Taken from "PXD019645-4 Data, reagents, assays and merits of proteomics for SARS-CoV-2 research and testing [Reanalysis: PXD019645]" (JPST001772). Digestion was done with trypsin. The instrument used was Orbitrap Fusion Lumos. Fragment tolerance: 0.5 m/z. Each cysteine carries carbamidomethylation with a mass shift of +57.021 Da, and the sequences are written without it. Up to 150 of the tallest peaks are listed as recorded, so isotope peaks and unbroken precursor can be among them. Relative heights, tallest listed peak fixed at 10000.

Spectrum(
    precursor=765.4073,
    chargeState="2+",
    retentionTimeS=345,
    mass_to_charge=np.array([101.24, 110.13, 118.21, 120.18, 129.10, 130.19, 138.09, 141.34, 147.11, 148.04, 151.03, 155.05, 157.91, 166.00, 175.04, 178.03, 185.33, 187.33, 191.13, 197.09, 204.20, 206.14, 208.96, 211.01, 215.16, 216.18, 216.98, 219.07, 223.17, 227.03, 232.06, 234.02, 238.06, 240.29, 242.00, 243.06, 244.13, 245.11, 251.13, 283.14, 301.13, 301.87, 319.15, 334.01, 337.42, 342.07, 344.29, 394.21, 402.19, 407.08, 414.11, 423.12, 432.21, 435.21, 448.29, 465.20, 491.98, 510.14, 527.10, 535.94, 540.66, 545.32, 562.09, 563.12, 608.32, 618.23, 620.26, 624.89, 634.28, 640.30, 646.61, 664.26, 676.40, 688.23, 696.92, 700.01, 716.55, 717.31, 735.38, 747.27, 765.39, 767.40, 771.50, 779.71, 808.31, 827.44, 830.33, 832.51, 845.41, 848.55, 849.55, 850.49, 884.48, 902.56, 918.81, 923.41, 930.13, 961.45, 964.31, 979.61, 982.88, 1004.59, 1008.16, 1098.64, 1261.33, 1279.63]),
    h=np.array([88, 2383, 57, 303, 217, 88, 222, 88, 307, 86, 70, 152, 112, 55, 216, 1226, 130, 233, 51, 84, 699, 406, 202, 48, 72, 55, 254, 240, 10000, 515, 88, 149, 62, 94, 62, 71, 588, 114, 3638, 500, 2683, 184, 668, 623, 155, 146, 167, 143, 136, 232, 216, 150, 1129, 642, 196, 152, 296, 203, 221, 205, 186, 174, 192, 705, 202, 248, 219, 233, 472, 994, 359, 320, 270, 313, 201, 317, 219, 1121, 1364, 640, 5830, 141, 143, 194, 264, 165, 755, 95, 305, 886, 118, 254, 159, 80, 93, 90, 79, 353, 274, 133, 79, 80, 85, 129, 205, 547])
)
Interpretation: HIPEAHQATLLDGK
Match probability: 0.99
Not ruled out: none
Modified residues: none
Elemental formula: C67H108N20O21
Monoisotopic mass: 1528.7998 Da
Explained intensity: 43%
Bonds covered: 8 of 13
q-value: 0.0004
Neutral mass: 1528.800 Da
Peak identities:
129.10	y1-H2O
147.11	y1
204.20	y2
223.17	a2
251.13	b2
301.13	y3-H2O
319.15	y3
432.21	y4
640.30	y12^2
696.92	y13^2
717.31	y7
845.41	y8
1279.63	y12